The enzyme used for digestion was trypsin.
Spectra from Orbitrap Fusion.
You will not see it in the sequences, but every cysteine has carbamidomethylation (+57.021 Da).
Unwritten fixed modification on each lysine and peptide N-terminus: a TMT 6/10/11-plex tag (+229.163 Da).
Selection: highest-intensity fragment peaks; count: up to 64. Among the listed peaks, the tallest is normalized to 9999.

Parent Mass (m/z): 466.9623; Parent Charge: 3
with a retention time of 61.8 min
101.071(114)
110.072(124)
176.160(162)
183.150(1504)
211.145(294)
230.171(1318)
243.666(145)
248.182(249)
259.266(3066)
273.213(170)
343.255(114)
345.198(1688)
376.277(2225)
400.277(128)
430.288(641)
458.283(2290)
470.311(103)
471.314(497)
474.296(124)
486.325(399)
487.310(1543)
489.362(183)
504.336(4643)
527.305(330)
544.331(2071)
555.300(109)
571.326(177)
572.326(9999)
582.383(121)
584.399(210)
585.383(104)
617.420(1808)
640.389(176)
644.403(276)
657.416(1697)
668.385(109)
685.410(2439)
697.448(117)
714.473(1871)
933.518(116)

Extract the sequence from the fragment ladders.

Given a precursor m/z of 466.9623 and a charge of 3+, the neutral mass equals 1397.865 Da.

We read the y series from the C-terminus, starting from water plus a proton (19.018):
y1 376.277: +357.259 = K(+229.16)
y2 504.336: +128.059 = Q
y3 617.420: +113.084 = L/I
y4 714.473: +97.053 = P
What remains between the final y ion and the whole peptide (MH+)? 684.40 = a stretch of undetermined residues

The b ladder begins at 1.007 (a proton) and is read from the N-terminus:
b1 345.198: +344.191 = D with the terminal +229.16
b2 458.283: +113.085 = L/I
b3 572.326: +114.043 = N
b4 685.410: +113.084 = L/I

Spectrum assigned to DLNIPIQK (calc. 1397.865 Da). The mass differences alone cannot distinguish L from I.

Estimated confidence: 0.99
Peak annotations: immonium Q 101.071, internal IP-CO 183.150, internal IP 211.145, whole tag 230.171, b(1) 345.198, y(1) 376.277, a(2) 430.288, b(2) 458.283, y(2)-H2O 486.325, y(2)-NH3 487.310, y(2) 504.336, a(3) 544.331, b(3)-NH3 555.300, b(3) 572.326, y(3) 617.420, a(4) 657.416, b(4)-NH3 668.385, b(4) 685.410, y(4)-NH3 697.448, y(4) 714.473